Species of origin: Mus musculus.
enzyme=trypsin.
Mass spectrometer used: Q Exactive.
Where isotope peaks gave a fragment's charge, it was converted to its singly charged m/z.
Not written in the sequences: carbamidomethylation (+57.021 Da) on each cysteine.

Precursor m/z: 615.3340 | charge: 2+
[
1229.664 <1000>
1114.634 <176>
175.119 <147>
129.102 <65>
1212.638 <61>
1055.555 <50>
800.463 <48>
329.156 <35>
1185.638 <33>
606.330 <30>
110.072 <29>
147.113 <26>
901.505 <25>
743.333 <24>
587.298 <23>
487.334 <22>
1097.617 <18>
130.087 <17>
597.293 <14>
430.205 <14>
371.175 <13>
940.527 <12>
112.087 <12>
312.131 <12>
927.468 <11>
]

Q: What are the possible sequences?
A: {"DGRTPSEIAKR": "99%"}

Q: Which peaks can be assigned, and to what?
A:
| m/z | ion |
|---|---|
| 112.09 | imm R-NH3 |
| 175.12 | y1 |
| 312.13 | b3-NH3 |
| 329.16 | b3 |
| 430.21 | b4 |
| 487.33 | y4 |
| 606.33 | precursor-H2O++ |
| 743.33 | b7 |
| 800.46 | y7 |
| 901.51 | y8 |
| 1055.56 | b10 |
| 1097.62 | y10-NH3 |
| 1114.63 | y10 |
| 1229.66 | precursor |